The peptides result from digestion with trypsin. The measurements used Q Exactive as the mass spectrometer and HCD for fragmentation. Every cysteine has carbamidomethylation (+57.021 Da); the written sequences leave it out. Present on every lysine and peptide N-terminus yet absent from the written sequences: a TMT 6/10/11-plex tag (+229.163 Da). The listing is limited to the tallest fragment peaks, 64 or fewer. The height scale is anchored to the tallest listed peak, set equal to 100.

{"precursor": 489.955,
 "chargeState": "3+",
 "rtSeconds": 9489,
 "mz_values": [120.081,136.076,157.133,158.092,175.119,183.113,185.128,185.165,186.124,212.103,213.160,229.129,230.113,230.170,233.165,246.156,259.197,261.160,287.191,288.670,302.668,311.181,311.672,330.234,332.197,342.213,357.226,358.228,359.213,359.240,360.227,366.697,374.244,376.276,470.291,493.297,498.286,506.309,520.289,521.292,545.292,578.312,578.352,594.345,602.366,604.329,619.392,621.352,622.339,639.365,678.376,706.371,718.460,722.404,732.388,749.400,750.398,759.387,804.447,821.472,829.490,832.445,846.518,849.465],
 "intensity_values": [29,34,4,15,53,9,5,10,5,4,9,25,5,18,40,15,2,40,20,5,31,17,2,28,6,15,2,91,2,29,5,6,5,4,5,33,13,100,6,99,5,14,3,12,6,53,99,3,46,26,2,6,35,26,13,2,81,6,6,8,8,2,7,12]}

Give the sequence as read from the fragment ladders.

The precursor ion at m/z 489.955 carries charge 3+, so its neutral mass is 1466.843 Da.

Starting from water plus a proton (19.018), the y series reads from the C-terminus:
y1 175.119: +156.101 = R
y2 246.156: +71.037 = A
y3 359.240: +113.084 = L/I
y4 506.309: +147.069 = F
y5 619.392: +113.083 = L/I
y6 718.460: +99.068 = V
y7 846.518: +128.058 = Q
Interval from the last y ion to the full peptide (MH+): 621.33 = a stretch of undetermined residues

The b series goes from the N-terminus, and its starting value is a proton (1.007):
b1 287.191: +286.184 = G with the terminal +229.16
b2 358.228: +71.037 = A
b3 521.292: +163.064 = Y
b4 622.339: +101.047 = T
b5 750.398: +128.059 = Q
b6 849.465: +99.067 = V

The spectrum is assigned to GAYTQVIFLAR, calculated mass 1466.845 Da. The mass differences alone cannot distinguish L from I.

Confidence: 0.99
Fragment annotation:
120.081	immonium F
136.076	immonium Y
157.133	int(LA-CO)
158.092	y1-NH3
175.119	y1
185.128	int(LA)
185.165	int(VI-CO)
212.103	int(TQ-H2O)
213.160	int(VI)
229.129	y2-NH3
230.113	int(TQ)
230.170	whole tag
233.165	int(IF-CO)
246.156	y2
259.197	a1
261.160	int(IF)
287.191	b1
330.234	a2
332.197	int(FLA)
342.213	y3-NH3
358.228	b2
359.240	y3
360.227	int(VIF)
374.244	int(IFL)
493.297	a3
506.309	y4
521.292	b3
594.345	a4
602.366	y5-NH3
604.329	b4-H2O
619.392	y5
622.339	b4
718.460	y6
722.404	a5
732.388	b5-H2O
750.398	b5
821.472	a6
829.490	y7-NH3
832.445	b6-NH3
846.518	y7
849.465	b6